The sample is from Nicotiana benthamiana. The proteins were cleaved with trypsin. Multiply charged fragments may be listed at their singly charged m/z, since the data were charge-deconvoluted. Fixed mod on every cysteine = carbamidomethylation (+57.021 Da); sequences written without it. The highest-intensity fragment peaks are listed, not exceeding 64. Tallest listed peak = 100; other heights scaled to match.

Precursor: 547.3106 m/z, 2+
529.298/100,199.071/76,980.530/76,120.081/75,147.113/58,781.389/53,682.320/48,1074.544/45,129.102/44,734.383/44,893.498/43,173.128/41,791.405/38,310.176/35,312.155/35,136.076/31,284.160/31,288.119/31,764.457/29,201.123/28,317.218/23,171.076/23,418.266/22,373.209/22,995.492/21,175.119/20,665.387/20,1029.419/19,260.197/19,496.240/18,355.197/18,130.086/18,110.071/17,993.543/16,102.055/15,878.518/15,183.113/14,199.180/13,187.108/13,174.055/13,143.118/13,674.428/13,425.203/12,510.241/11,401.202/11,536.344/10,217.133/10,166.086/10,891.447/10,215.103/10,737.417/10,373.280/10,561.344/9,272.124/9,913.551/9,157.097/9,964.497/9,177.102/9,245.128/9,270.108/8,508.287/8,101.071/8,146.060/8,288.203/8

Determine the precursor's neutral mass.
The neutral mass is 1092.607 Da, from (m/z − 1.00728) × 2.

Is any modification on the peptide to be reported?
No modifications to list.

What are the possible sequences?
LSEVEYLLK (prob. 99%)

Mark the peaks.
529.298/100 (?),199.071/76 (?),980.530/76 (y8+),120.081/75 (?),147.113/58 (y1+),781.389/53 (?),682.320/48 (?),1074.544/45 (?),129.102/44 (y1-H2O+),734.383/44 (?),893.498/43 (y7+),173.128/41 (a2+),791.405/38 (?),310.176/35 (?),312.155/35 (b3-H2O+),136.076/31 (immonium Y),284.160/31 (?),288.119/31 (?),764.457/29 (y6+),201.123/28 (b2+),317.218/23 (?),171.076/23 (?),418.266/22 (?),373.209/22 (?),995.492/21 (?),175.119/20 (?),665.387/20 (y5+),1029.419/19 (?),260.197/19 (y2+),496.240/18 (?),355.197/18 (?),130.086/18 (y1-NH3+),110.071/17 (?),993.543/16 (?),102.055/15 (immonium E),878.518/15 (?),183.113/14 (b2-H2O+),199.180/13 (?),187.108/13 (?),174.055/13 (?),143.118/13 (?),674.428/13 (?),425.203/12 (?),510.241/11 (?),401.202/11 (?),536.344/10 (y4+),217.133/10 (?),166.086/10 (?),891.447/10 (?),215.103/10 (?),737.417/10 (?),373.280/10 (y3+),561.344/9 (?),272.124/9 (?),913.551/9 (?),157.097/9 (?),964.497/9 (?),177.102/9 (?),245.128/9 (?),270.108/8 (?),508.287/8 (?),101.071/8 (?),146.060/8 (?),288.203/8 (?)

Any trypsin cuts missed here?
Zero missed sites.

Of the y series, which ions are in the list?
y1, y2, y3, y4, y5, y6, y7 and y8.

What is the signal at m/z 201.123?
For m/z 201.123, the assignment is b2+: the first 2 residues (LS), charge 1+.

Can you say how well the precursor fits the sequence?
Calc. m/z 547.3106, error 0.0 ppm.